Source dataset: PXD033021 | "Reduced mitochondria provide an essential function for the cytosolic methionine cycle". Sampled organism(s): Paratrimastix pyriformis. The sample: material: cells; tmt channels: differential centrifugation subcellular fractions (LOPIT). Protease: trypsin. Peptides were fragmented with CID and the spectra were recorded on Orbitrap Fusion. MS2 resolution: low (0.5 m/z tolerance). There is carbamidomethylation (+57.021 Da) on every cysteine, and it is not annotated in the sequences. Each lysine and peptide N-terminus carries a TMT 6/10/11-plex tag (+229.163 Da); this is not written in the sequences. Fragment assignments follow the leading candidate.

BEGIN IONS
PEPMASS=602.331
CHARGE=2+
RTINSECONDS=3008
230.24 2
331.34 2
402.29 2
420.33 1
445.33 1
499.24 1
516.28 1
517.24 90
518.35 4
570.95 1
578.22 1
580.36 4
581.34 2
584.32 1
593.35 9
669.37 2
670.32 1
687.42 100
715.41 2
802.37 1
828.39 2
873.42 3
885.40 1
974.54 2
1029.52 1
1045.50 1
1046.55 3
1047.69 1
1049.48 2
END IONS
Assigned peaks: 687.42 = y7; 873.42 = y9 +AD; 517.24 = b3 +TAD; 715.41 = b5 +PT; 828.39 = b6 +L; 1029.52 = b9 +GGS; 669.37 = y7-H2O; 593.35 = parent-H2O(2+); 518.35 = b3 isotope
Candidate sequences:
* TADPTLGGSR: 99%
Formula: C47[13C]4H87N14[15N]O18
Calculated monoisotopic mass: 1202.6458 Da
Share of listed intensity explained: 87%
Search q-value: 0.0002
Protein match: EF-hand domain-containing protein (PAPYR_8418, A0ABQ8UE53)
Protein's organism: Paratrimastix pyriformis
Measured neutral mass: 1202.647 Da